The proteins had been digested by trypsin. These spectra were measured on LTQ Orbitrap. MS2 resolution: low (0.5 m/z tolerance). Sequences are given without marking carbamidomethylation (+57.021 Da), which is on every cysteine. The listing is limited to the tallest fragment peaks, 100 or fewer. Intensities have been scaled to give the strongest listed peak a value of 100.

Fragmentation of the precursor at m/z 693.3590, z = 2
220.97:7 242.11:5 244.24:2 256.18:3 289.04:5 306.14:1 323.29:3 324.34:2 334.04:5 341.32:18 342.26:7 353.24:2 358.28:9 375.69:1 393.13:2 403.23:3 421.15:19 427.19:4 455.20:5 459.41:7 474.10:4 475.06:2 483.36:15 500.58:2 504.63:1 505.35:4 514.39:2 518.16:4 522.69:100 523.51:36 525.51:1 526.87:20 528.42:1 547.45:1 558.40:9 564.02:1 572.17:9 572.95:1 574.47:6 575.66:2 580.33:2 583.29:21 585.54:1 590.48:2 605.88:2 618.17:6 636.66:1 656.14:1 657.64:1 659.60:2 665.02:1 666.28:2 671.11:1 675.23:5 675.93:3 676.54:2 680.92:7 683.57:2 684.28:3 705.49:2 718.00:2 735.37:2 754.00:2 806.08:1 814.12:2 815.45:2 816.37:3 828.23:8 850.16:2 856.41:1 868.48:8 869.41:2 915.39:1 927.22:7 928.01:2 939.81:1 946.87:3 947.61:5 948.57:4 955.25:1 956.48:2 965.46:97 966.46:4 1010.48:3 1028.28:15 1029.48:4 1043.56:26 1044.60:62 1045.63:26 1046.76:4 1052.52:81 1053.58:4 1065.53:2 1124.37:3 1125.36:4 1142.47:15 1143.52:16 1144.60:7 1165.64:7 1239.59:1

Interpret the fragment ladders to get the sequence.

With a charge of 2+, the precursor at m/z 693.3590 amounts to 1384.703 Da as a neutral molecule.

With water plus a proton (19.018) as the starting point, the y ladder from the C-terminus reads:
y2 244.24: +225.22 = a gap, perhaps K/Q + P
y3 358.28: +114.04 = N
y5 558.40: +200.12 = a gap, perhaps A + E, or L/I + S, or T + V
y6 705.49: +147.09 = F
y7 868.48: +162.99 = Y
y8 965.46: +96.98 = P
y9 1052.52: +87.06 = S
y10 1165.64: +113.12 = L/I
Going from the last y ion to the whole peptide (MH+): 220.07 = a gap, perhaps G + Y

b series, N-terminal end first, starting from the mass of a proton (1.007):
b2 220.97: +219.96 = a gap, perhaps G + Y
b3 334.04: +113.07 = L/I
b4 421.15: +87.11 = S
b5 518.16: +97.01 = P
b7 828.23: +310.07 = a gap, perhaps F + Y, or M(+15.99) + Y
b8 927.22: +98.99 = V
b9 1028.28: +101.06 = T
b10 1142.47: +114.19 = N
From the final b ion to the full peptide (MH+, water subtracted): 225.23 = a gap, perhaps K/Q + P

Putting the steps together: [219.96]LSPYFVTN[225.22]. This is not a full sequence. Leu and Ile weigh the same, so both are written L.

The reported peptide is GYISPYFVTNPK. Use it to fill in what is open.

219.96 Da is GY, whose residues add up to 220.085.
225.22 Da is PK, whose residues add up to 225.148.
Total: 1384.703 Da calculated, 1384.703 Da from the precursor.

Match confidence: confident
What each peak is:
b2	220.97
y2	244.24
b3	334.04
y3	358.28
b4-H2O	403.23
b4	421.15
y8^2	483.36
b5	518.16
y9^2	526.87
y5	558.40
y10^2	583.29
precursor-H2O^2	684.28
y6	705.49
b7	828.23
y7	868.48
y7 iso1	869.41
b8	927.22
y8	965.46
y8 iso1	966.46
b9-H2O	1010.48
b9	1028.28
y9	1052.52
y9 iso1	1053.58
b10-H2O	1124.37
b10-NH3	1125.36
b10	1142.47
y10	1165.64